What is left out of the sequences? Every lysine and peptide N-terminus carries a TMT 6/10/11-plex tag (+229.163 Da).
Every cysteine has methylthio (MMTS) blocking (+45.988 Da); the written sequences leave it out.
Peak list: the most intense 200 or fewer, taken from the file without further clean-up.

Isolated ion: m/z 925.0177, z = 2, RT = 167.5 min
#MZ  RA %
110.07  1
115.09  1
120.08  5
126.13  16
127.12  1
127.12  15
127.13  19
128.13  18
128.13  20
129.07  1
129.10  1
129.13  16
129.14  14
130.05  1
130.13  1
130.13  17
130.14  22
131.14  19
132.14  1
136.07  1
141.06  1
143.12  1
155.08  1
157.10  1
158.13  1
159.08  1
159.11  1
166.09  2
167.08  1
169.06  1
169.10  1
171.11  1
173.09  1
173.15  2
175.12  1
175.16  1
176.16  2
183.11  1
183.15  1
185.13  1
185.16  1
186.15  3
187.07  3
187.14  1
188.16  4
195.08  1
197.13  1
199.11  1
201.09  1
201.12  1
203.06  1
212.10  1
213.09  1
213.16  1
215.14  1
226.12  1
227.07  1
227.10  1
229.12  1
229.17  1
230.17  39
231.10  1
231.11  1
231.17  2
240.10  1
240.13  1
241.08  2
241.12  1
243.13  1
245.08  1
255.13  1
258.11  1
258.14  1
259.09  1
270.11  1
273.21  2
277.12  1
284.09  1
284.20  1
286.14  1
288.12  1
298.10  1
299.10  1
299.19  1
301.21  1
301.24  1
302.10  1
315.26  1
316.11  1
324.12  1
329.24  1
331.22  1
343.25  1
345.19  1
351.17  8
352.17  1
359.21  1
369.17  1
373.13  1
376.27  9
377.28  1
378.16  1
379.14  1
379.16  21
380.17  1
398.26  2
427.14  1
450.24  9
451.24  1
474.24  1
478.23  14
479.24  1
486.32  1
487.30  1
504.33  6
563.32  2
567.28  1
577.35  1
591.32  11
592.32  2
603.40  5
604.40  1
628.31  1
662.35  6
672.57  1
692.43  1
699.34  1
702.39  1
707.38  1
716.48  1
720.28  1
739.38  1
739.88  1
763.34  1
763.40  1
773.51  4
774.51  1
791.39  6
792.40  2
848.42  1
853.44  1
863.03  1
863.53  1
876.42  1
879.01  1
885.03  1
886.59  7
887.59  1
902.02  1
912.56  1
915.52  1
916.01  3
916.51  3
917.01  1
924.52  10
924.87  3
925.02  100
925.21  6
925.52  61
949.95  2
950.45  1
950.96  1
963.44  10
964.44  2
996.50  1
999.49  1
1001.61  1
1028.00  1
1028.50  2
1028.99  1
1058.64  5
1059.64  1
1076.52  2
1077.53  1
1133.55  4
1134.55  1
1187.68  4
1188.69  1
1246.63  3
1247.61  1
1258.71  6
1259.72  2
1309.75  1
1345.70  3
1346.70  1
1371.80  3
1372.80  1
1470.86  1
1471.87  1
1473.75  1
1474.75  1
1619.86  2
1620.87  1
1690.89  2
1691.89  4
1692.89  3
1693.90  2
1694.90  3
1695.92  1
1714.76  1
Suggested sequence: CVIAEGDLGIVQK 99%
Elemental formula: C75[13C]8H143N17[15N]2O23S2
Calculated mass: 1848.0255 Da
Precursor error: -2.5 ppm
Intensity explained: 83%
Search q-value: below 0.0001
Measured neutral mass: 1848.021 Da
Fragment assignments: [(376.27, "y1 +K"), (504.33, "y2 +Q"), (603.40, "y3 +V"), (716.48, "y4 +I"), (773.51, "y5 +G"), (886.59, "y6 +L"), (1001.61, "y7 +D"), (1058.64, "y8 +G"), (1187.68, "y9 +E"), (1258.71, "y10 +A"), (1371.80, "y11 +I"), (1470.86, "y12 +V"), (379.16, "b1 +C"), (478.23, "b2 +V"), (591.32, "b3 +I"), (662.35, "b4 +A"), (791.39, "b5 +E"), (848.42, "b6 +G"), (963.44, "b7 +D"), (1076.52, "b8 +L"), (1133.55, "b9 +G"), (1246.63, "b10 +I"), (1345.70, "b11 +V"), (1473.75, "b12 +Q"), (486.32, "y2-H2O"), (487.30, "y2-NH3"), (351.17, "a1"), (450.24, "a2"), (563.32, "a3"), (763.40, "a5"), (916.01, "precursor-H2O^2+"), (925.02, "precursor^2+"), (143.12, "int LG-CO"), (159.08, "int EG-CO"), (169.06, "int EG-H2O"), (171.11, "int LG"), (173.09, "int AE-CO"), (185.13, "int IA"), (185.16, "int VI-CO"), (187.07, "int EG"), (201.09, "int AE"), (201.12, "int DL-CO"), (213.16, "int VI"), (229.12, "int DL"), (240.10, "int AEG-H2O"), (258.11, "int AEG"), (284.09, "int EGD-H2O"), (284.20, "int VIA"), (286.14, "int GDL"), (302.10, "int EGD"), (373.13, "int AEGD"), (230.17, "intact tag"), (126.13, "reporter ion"), (127.12, "reporter ion"), (127.12, "reporter ion"), (127.13, "reporter ion"), (128.13, "reporter ion"), (128.13, "reporter ion"), (129.13, "reporter ion"), (129.14, "reporter ion"), (130.13, "reporter ion"), (130.13, "reporter ion"), (130.14, "reporter ion"), (131.14, "reporter ion"), (132.14, "reporter ion isotope"), (231.17, "intact tag isotope"), (352.17, "a1 isotope"), (377.28, "y1 isotope"), (380.17, "b1 isotope"), (451.24, "a2 isotope"), (479.24, "b2 isotope"), (592.32, "b3 isotope"), (604.40, "y3 isotope"), (774.51, "y5 isotope"), (792.40, "b5 isotope"), (887.59, "y6 isotope"), (916.51, "precursor-H2O^2+ isotope"), (917.01, "precursor-H2O^2+ 2nd isotope"), (925.52, "precursor^2+ isotope"), (964.44, "b7 isotope"), (1059.64, "y8 isotope"), (1077.53, "b8 isotope"), (1134.55, "b9 isotope"), (1188.69, "y9 isotope"), (1259.72, "y10 isotope"), (1346.70, "b11 isotope"), (1372.80, "y11 isotope"), (1471.87, "y12 isotope"), (1474.75, "b12 isotope")]

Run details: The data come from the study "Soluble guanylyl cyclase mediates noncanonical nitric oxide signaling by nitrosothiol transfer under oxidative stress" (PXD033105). The study covers Mus musculus and Rattus norvegicus. enzyme=trypsin. The instrument was Q Exactive HF.